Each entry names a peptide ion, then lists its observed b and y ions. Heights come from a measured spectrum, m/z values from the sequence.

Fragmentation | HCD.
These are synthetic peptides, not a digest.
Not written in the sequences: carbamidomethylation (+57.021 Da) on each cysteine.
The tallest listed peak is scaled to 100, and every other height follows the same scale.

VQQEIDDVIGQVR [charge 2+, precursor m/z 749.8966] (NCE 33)
175.119 25 y1
228.134 93 b2
274.187 16 y2
356.193 29 b3
402.246 7 y3
459.267 85 y4
485.235 23 b4
572.352 61 y5
598.320 4 b5
636.333 2 y11^2+
671.420 46 y6
713.346 1 b6
786.447 49 y7
828.373 3 b7
901.474 100 y8
927.442 2 b8
1014.558 65 y9
1040.526 1 b9
1143.600 52 y10
1271.659 63 y11

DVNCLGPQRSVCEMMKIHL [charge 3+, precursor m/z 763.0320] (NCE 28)
132.102 8 y1
215.103 24 b2
269.161 40 y2
329.146 17 b3
382.245 8 y3
489.176 19 b4
510.340 5 y4
531.251 9 y8^2+
602.260 4 b5
641.380 8 y5
659.282 3 b6
702.351 8 y11^2+
766.381 3 y12^2+
772.421 6 y6
814.907 38 y13^2+
843.418 100 y14^2+
899.960 33 y15^2+
901.463 6 y7
979.975 24 y16^2+
1036.997 33 y17^2+
1061.494 11 y8
1226.595 3 b11

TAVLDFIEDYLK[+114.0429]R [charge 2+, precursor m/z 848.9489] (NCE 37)
173.092 100 b2
175.119 25 y1
272.160 57 b3
385.245 4 b4
417.257 12 y2
500.271 8 b5
530.341 10 y3
647.340 4 b6
693.404 67 y4
808.431 39 y5
937.474 78 y6
1050.558 59 y7
1197.626 59 y8
1312.653 65 y9
1425.737 35 y10
1524.806 5 y11

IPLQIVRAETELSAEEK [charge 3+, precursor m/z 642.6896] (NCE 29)
147.113 11 y1
211.144 27 b2
276.155 14 y2
324.228 3 b3
405.198 3 y3
410.774 2 b7^2+
452.287 3 b4
476.235 3 y4
563.267 8 y5
625.859 6 b11^2+
631.815 6 y11^2+
676.351 6 y6
681.349 17 y12^2+
682.401 3 b12^2+
737.891 37 y13^2+
801.920 100 y14^2+
805.394 3 y7
825.957 5 b15^2+
858.462 86 y15^2+
906.441 6 y8
906.989 75 y16^2+
1250.710 2 b11